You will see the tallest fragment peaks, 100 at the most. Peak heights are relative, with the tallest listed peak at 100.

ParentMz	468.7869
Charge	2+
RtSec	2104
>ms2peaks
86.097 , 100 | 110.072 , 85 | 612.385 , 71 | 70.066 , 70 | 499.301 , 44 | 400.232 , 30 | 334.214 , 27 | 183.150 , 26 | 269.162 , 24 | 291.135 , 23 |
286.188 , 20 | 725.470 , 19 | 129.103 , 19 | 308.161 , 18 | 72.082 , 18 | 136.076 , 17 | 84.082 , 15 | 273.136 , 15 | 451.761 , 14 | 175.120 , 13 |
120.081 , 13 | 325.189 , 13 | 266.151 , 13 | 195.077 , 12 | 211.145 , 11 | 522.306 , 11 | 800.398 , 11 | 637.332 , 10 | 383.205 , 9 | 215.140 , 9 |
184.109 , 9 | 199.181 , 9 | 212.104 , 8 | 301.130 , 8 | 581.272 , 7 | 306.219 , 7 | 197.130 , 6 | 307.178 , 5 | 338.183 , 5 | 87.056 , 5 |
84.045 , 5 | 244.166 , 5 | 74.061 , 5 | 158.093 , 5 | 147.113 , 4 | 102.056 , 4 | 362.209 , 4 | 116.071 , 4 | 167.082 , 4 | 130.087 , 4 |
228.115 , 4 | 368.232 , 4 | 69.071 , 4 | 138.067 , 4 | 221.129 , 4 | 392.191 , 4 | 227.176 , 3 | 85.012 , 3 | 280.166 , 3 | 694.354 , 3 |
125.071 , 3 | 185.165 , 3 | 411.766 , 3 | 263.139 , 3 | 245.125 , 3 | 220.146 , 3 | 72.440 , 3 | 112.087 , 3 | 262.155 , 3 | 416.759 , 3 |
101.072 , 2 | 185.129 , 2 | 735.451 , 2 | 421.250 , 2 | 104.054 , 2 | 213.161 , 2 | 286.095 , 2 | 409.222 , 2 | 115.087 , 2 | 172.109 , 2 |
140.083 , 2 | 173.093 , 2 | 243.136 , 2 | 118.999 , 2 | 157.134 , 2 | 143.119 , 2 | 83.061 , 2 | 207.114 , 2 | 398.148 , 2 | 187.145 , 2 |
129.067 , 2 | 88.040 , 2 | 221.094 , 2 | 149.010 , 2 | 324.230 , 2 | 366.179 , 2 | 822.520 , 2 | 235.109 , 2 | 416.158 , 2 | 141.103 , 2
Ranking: {"NPILVNPR(me)": "toss-up"}
Explained peaks:
86.097 → immonium L/I
612.385 → y5
70.066 → immonium P
499.301 → y4
400.232 → y3
183.150 → PI-CO internal
269.162 → y2-NH3
286.188 → y2
725.470 → y6
308.161 → b3-NH3
72.082 → immonium V
325.189 → b3
195.077 → b2-NH3
211.145 → PI internal
383.205 → y3-NH3
184.109 → a2
199.181 → IL-CO internal
212.104 → b2
307.178 → b3-H2O
87.056 → a1
227.176 → IL internal
185.165 → LV-CO internal
411.766 → y7++
421.250 → b4-NH3
213.161 → LV internal
172.109 → y1-NH3
324.230 → PIL internal
822.520 → y7

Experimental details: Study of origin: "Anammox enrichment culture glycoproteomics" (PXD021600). Species in the dataset: Candidatus Kuenenia stuttgartensis and Candidatus Brocadia sapporoensis. Enzymatic digestion was performed using trypsin. The measurements used Q Exactive as the mass spectrometer and HCD for fragmentation.